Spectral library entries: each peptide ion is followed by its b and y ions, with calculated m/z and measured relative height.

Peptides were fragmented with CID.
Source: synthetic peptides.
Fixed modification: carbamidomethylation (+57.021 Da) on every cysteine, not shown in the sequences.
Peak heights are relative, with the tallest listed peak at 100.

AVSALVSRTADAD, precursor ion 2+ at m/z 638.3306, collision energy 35
- 1142.616,"2.0" b12
- 1105.548,"3.0" y11
- 1071.579,"18.0" b11
- 1018.516,"1.0" y10
- 956.552,"44.0" b10
- 947.479,"4.0" y9
- 885.515,"18.0" b9
- 834.395,"17.0" y8
- 784.468,"25.0" b8
- 735.327,"22.0" y7
- 648.295,"11.0" y6
- 628.366,"23.0" b7
- 602.812,"7.0" y12++
- 571.812,"100.0" b12++
- 553.278,"15.0" y11++
- 541.334,"17.0" b6
- 536.293,"43.0" b11++
- 509.762,"3.0" y10++
- 492.194,"17.0" y5
- 478.780,"5.0" b10++
- 474.243,"3.0" y9++
- 443.261,"6.0" b9++
- 442.266,"10.0" b5
- 391.146,"7.0" y4
- 329.182,"2.0" b4
- 320.109,"12.0" y3
- 258.145,"2.0" b3
- 205.082,"4.0" y2

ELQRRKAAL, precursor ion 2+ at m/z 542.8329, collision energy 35
- 714.473,"2.0" y6
- 683.395,"5.0" b5
- 558.372,"6.0" y5
- 527.294,"5.0" b4
- 478.312,"100.0" y8++
- 477.286,"32.0" b8++
- 441.767,"5.0" b7++
- 421.770,"12.0" y7++
- 406.248,"15.0" b6++
- 402.271,"10.0" y4
- 357.740,"3.0" y6++
- 203.139,"2.0" y2

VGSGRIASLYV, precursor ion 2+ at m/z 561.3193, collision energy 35
- 1022.563,"2.0" y10
- 1004.552,"15.0" b10
- 965.541,"3.0" y9
- 878.509,"2.0" y8
- 841.489,"88.0" b9
- 728.405,"12.0" b8
- 665.387,"2.0" y6
- 641.373,"26.0" b7
- 570.336,"5.0" b6
- 552.303,"17.0" y5
- 511.785,"10.0" y10++
- 502.780,"100.0" b10++
- 483.274,"7.0" y9++
- 481.266,"13.0" y4
- 457.252,"4.0" b5
- 439.758,"2.0" y8++
- 421.248,"10.0" b9++
- 411.248,"3.0" y7++
- 394.234,"4.0" y3
- 364.706,"6.0" b8++
- 281.150,"45.0" y2

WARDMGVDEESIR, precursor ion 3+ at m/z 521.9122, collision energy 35
- 1060.452,"2.4" b9
- 931.409,"8.2" b8
- 904.437,"3.5" y8
- 847.416,"2.4" y7
- 816.382,"52.9" b7
- 748.347,"98.8" y6
- 717.314,"24.7" b6
- 695.309,"7.1" b12++
- 689.325,"18.8" y12++
- 660.292,"9.4" b5
- 653.806,"15.3" y11++
- 638.767,"8.2" b11++
- 633.320,"42.4" y5
- 595.251,"23.5" b10++
- 575.756,"2.4" y10++
- 530.729,"7.1" b9++
- 529.252,"3.5" b4
- 504.278,"100.0" y4
- 466.208,"72.9" b8++
- 452.722,"5.9" y8++
- 424.211,"8.2" y7++
- 414.225,"4.7" b3
- 408.695,"28.2" b7++
- 375.235,"82.4" y3
- 359.160,"3.5" b6++
- 330.650,"3.5" b5++
- 317.164,"4.7" y5++
- 288.203,"7.1" y2
- 265.130,"1.2" b4++
- 258.124,"4.7" b2
- 252.642,"1.2" y4++
- 175.119,"12.9" y1

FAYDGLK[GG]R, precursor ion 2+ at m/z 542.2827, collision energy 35
- 936.490,"12.0" y7
- 909.446,"11.0" b7
- 865.453,"71.0" y6
- 702.389,"55.0" y5
- 667.309,"8.0" b6
- 587.362,"56.0" y4
- 530.341,"18.0" y3
- 497.203,"21.0" b4
- 468.749,"16.0" y7++
- 455.227,"3.0" b7++
- 433.230,"100.0" y6++
- 417.257,"23.0" y2
- 382.176,"11.0" b3
- 219.113,"25.0" b2
- 175.119,"6.0" y1

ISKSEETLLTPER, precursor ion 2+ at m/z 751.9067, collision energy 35
- 1389.722,"1.1" y12
- 1328.694,"8.6" b12
- 1302.690,"6.5" y11
- 1174.595,"87.1" y10
- 1102.599,"53.8" b10
- 1087.563,"35.5" y9
- 1001.551,"63.4" b9
- 958.520,"39.8" y8
- 888.467,"29.0" b8
- 829.478,"41.9" y7
- 775.383,"10.8" b7
- 728.430,"34.4" y6
- 695.365,"60.2" y12++
- 674.336,"16.1" b6
- 664.851,"2.1" b12++
- 651.849,"77.4" y11++
- 615.346,"52.7" y5
- 587.801,"3.2" y10++
- 545.293,"6.5" b5
- 544.285,"1.1" y9++
- 502.262,"100.0" y4
- 479.764,"1.1" y8++
- 416.250,"7.5" b4
- 415.243,"1.1" y7++
- 401.214,"69.9" y3
- 364.719,"2.1" y6++
- 329.218,"7.5" b3
- 304.162,"2.1" y2

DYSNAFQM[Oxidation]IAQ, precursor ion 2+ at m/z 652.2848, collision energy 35
- 1157.493,"100.0" b10
- 1086.456,"47.8" b9
- 1025.472,"7.5" y9
- 973.372,"13.4" b8
- 938.440,"10.4" y8
- 826.337,"22.4" b7
- 824.397,"13.4" y7
- 753.360,"46.3" y6
- 698.278,"46.3" b6
- 606.292,"64.2" y5
- 551.210,"38.8" b5
- 480.173,"6.0" b4
- 478.233,"29.9" y4
- 366.130,"4.5" b3
- 331.198,"6.0" y3
- 279.098,"4.5" b2
- 218.114,"11.9" y2

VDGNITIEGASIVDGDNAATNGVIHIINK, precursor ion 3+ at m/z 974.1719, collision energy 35
- 1536.813,"1.0" y15
- 1387.701,"2.0" b28++
- 1384.695,"1.0" b14
- 1364.765,"2.0" y13
- 1330.680,"4.0" b27++
- 1325.196,"2.0" y26++
- 1274.138,"1.0" b26++
- 1269.668,"4.0" b13
- 1268.174,"11.0" y25++
- 1250.722,"2.0" y12
- 1217.596,"2.0" b25++
- 1211.632,"100.0" y24++
- 1179.684,"4.0" y11
- 1170.600,"3.0" b12
- 1161.108,"50.0" y23++
- 1108.647,"5.0" y10
- 1104.566,"68.0" y22++
- 1040.045,"45.0" y21++
- 1011.534,"11.0" y20++
- 932.500,"9.0" y18++
- 899.447,"7.0" b9
- 893.557,"5.0" y8
- 875.958,"12.0" y17++
- 842.425,"4.0" b8
- 826.424,"11.0" y16++
- 768.910,"8.0" y15++
- 737.467,"2.0" y6
- 713.383,"6.0" b7
- 682.886,"2.0" y13++
- 625.864,"3.0" y12++
- 624.383,"4.0" y5
- 600.299,"5.0" b6
- 590.346,"2.0" y11++
- 499.251,"8.0" b5
- 487.324,"4.0" y4
- 386.167,"2.0" b4
- 374.240,"2.0" y3
- 369.237,"1.0" y6++